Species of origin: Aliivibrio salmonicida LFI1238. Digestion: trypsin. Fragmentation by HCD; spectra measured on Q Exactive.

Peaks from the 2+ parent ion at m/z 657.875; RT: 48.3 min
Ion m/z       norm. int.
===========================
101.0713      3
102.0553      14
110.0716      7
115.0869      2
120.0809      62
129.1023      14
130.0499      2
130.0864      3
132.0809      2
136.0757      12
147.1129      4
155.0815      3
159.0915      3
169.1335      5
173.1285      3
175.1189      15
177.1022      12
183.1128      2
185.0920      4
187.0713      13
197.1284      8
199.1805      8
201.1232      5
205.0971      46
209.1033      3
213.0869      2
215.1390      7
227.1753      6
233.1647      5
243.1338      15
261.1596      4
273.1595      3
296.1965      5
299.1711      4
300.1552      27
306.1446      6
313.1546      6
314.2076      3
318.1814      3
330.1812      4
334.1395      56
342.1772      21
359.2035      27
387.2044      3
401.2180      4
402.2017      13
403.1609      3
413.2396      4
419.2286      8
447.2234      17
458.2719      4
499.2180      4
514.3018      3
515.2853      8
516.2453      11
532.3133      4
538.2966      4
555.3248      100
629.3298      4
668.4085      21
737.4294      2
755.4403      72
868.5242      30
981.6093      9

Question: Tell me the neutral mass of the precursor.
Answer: In daltons, 1313.735, from (m/z − 1.00728) × 2.

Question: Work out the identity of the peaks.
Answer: 175.1189 is y1 | 359.2035 is y3 | 458.2719 is y4 | 555.3248 is y5 | 668.4085 is y6 | 755.4403 is y7 | 868.5242 is y8 | 981.6093 is y9 | 205.0971 is b2 | 334.1395 is b3 | 447.2234 is b4 | 342.1772 is y3-NH3 | 538.2966 is y5-NH3 | 737.4294 is y7-H2O | 629.3298 is b6-H2O | 177.1022 is a2 | 306.1446 is a3 | 419.2286 is a4 | 169.1335 is internal PV-CO | 173.1285 is internal LS-CO | 183.1128 is internal LS-H2O | 185.0920 is internal PS | 187.0713 is internal GE | 197.1284 is internal PV | 199.1805 is internal LL-CO | 201.1232 is internal LS | 215.1390 is internal EL-CO | 227.1753 is internal LL | 243.1338 is internal EL | 296.1965 is internal LLS-H2O | 300.1552 is internal GEL | 314.2076 is internal LLS | 413.2396 is internal GELL | 102.0553 is imm(E) | 120.0809 is imm(F)

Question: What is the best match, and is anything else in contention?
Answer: FGELLSLPVPSR
Conf.: near certain

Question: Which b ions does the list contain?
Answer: b2, b3 and b4.